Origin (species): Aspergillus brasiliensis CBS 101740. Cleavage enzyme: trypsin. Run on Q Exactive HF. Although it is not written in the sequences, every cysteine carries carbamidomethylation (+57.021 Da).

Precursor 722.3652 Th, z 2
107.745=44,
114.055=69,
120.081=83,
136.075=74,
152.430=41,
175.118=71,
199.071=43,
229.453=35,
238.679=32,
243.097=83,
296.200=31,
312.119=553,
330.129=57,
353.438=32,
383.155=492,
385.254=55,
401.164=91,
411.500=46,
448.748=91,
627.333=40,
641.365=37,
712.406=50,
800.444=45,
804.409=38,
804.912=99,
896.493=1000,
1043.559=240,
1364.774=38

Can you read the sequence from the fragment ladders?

Precursor m/z 722.3652 at 2+ works out to 1442.716 Da neutral mass.

y series from the C-terminal end, starting value H2O + H+ (19.018):
y1 175.118: +156.100 = R
y3 385.254: +210.136 = possibly L/I + P
y5 641.365: +256.111 = a gap consistent with Q + Q
y6 712.406: +71.041 = A
y8 896.493: +184.087 = possibly P + S
y9 1043.559: +147.066 = F
Final y -> MH+: 400.16 = a gap (residues unknown)

From a start of one proton (1.007), the b ions read from the N-terminal end:
b1 114.055: +113.048 = A with the terminal +42.01
b2 243.097: +129.042 = E
b3 330.129: +87.032 = S
b4 401.164: +71.035 = A

Result: (ac)-AESAF[184.087]A[256.111][210.136]R, incomplete where a mass is shown.

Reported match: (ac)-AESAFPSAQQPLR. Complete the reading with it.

The gap of 184.087 is PS, calculated 184.085.
The gap of 256.111 is QQ, calculated 256.117.
The gap of 210.136 is PL, calculated 210.137.
Its calculated mass is 1442.715 Da, and the precursor gives 1442.716.

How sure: confident
Fragment matches: 114.055 -> b1; 120.081 -> F immonium; 175.118 -> y1; 243.097 -> b2; 312.119 -> b3-H2O; 330.129 -> b3; 383.155 -> b4-H2O; 385.254 -> y3; 401.164 -> b4; 448.748 -> y8²⁺; 641.365 -> y5; 712.406 -> y6; 896.493 -> y8; 1043.559 -> y9